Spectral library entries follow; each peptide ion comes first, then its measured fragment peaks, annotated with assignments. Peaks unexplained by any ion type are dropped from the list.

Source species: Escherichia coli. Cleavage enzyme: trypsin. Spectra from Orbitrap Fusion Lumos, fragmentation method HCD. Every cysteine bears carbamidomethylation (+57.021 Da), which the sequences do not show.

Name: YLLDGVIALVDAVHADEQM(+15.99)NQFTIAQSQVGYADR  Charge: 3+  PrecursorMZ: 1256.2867
	175.1194:19 = y1
	249.1604:33 = a2
	277.1554:27 = b2
	290.1467:9 = y2
	361.1841:22 = y3
	390.2398:8 = b3
	505.2675:17 = b4
	581.2696:48 = y5
	633.3627:17 = a6
	661.3577:40 = b6
	680.3386:24 = y6
	746.4479:10 = a7
	774.4423:15 = b7
	808.3974:12 = y7
	845.4800:14 = b8
	895.4297:46 = y8
	958.5621:11 = b9
	1023.4883:42 = y9
	1057.6320:12 = b10
	1094.5256:100 = y10
	1156.5695:22 = b21 2+
	1207.6112:37 = y11
	1213.0496:16 = y21 2+
	1230.1024:17 = b22 2+
	1250.2882:14 = p-H2O 3+
	1250.6160:48 = p-NH3 3+
	1271.6190:13 = b23-H2O 2+
	1280.6243:17 = b23 2+
	1308.6576:52 = y12
	1328.1639:29 = b24-H2O 2+
	1337.1669:22 = b24 2+
	1355.6132:20 = y24 2+
	1356.1183:40 = y24 2+ isotope
	1372.6865:20 = b25 2+
	1405.1501:36 = y25 2+
	1455.7278:26 = y13
	1461.6931:27 = y26 2+
	1497.2120:51 = y27 2+
	1535.7621:10 = b28-NH3 2+
	1544.2622:9 = b28 2+
	1553.7523:58 = y28 2+
	1584.7911:9 = b29-H2O 2+
	1593.7964:19 = b29 2+
	1622.8070:11 = y30-H2O 2+
	1631.8002:28 = y30 2+
	1689.3102:21 = y31 2+
	1703.8409:14 = b31 2+
	1745.8551:18 = y32 2+
Probability correct: 0.99

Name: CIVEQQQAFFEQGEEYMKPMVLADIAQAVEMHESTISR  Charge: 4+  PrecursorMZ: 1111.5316
	229.1192:7 = internal VE
	246.1280:100 = a2
	257.1255:9 = internal QQ
	262.1520:8 = y2
	274.1231:100 = b2
	345.1971:11 = a3
	357.1785:9 = internal VEQ
	373.1921:59 = b3
	502.2354:33 = b4
	563.3173:12 = y5
	627.3200:7 = internal PMVLAD
	630.2949:20 = b5
	692.3603:14 = y6
	729.8574:9 = y13 2+
	758.3536:19 = b6
	786.3993:8 = y14 2+
	829.4199:23 = y7
	886.4119:17 = b7
	935.9736:7 = y17 2+
	957.4492:18 = b8
	960.4608:24 = y8
	979.1422:12 = y26 3+
	1021.8275:9 = y27 3+
	1064.8433:14 = y28 3+
	1089.5043:41 = y9
	1099.5555:41 = y20 2+
	1104.5186:14 = b9
	1107.2751:28 = p-NH3 4+
	1107.5258:54 = p-NH3 4+ isotope
	1107.7759:61 = p-NH3 4+ 2nd isotope
	1113.8640:25 = y29 3+
	1162.8884:28 = y30 3+
	1186.5660:37 = y31 3+
	1229.1235:8 = y22 2+
	1229.2539:27 = y32 3+
	1251.5875:8 = b10
	1259.6090:29 = y11
	1271.9395:24 = y33 3+
	1310.6522:8 = y23 2+
	1314.6257:18 = y34 3+
	1357.6396:32 = y35 3+
	1387.6670:19 = y12
	1390.6626:24 = y36 3+
	1458.7051:22 = y13
	1468.2076:11 = y26 2+
Probability correct: 0.99

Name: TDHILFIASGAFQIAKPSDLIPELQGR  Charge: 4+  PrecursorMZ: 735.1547
	227.1032:2 = internal PE
	300.1198:4 = internal PSD
	350.1940:60 = y6 2+
	354.1420:2 = b3
	360.2001:1 = y3
	406.7367:1 = y7 2+
	413.2045:4 = internal PSDL
	428.2154:2 = internal KPSD
	467.2266:3 = b4
	473.2849:7 = y4
	526.2888:2 = internal PSDLI
	563.8002:2 = b11 2+
	580.3108:4 = b5
	602.3275:5 = y5
	671.6888:3 = b19 3+
	699.3808:100 = y6
	709.3832:5 = b20 3+
	712.4016:2 = y13 2+
	727.3800:5 = b6
	747.0787:4 = b21 3+
	747.4130:6 = b21 3+ isotope
	757.9067:2 = b14 2+
	793.4252:3 = b15 2+
	793.9265:3 = b15 2+ isotope
	812.4658:2 = y7
	832.9728:1 = y15 2+
	833.4749:2 = y15 2+ isotope
	840.4640:6 = b7
	857.4724:6 = b16 2+
	906.5065:2 = y16 2+
	911.5016:5 = b8
	998.5309:3 = b9
	1007.0290:19 = b19 2+
	1049.5740:3 = y20 2+
	1055.0668:2 = b20-NH3 2+
	1063.5709:33 = b20 2+
	1120.1130:14 = b21 2+
	1126.5920:5 = b11
	1224.6614:2 = y11
	1273.6615:2 = b12
	1401.7211:3 = b13
	1514.8054:4 = b14
	1585.8418:4 = b15
	1713.9368:2 = b16
Probability correct: 0.99